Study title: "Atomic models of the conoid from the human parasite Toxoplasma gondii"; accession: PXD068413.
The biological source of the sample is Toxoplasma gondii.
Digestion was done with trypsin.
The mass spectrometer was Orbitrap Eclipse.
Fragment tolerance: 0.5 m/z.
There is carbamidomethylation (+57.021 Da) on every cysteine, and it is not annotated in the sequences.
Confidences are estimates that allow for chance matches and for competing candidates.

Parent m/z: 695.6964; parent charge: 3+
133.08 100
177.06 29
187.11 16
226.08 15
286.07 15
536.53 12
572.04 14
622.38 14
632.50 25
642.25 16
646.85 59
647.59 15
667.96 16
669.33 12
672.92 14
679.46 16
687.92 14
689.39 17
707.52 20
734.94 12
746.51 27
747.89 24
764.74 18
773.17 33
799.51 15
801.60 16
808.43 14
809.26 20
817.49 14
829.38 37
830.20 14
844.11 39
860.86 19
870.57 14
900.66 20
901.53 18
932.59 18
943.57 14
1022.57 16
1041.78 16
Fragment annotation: {"844.11": "y17^2+", "773.17": "y15^2+", "746.51": "y8", "632.50": "y6", "900.66": "y18^2+", "932.59": "y10", "689.39": "y7", "187.11": "b2", "799.51": "y9-H2O or y16-H2O^2+", "286.07": "b3", "808.43": "y16^2+", "817.49": "y9"}
Peptide candidates:
1. EGVLAADRDLIDAGGPGGFVR [99%]
Molecular formula: C90H145N27O30
Monoisotopic mass: 2084.0651 Da
Precursor error: +1.1 ppm
Species: Toxoplasma gondii
Neutral mass: 2084.067 Da
Residues the ladder does not order: E1-G2, D7-I11, P16-R21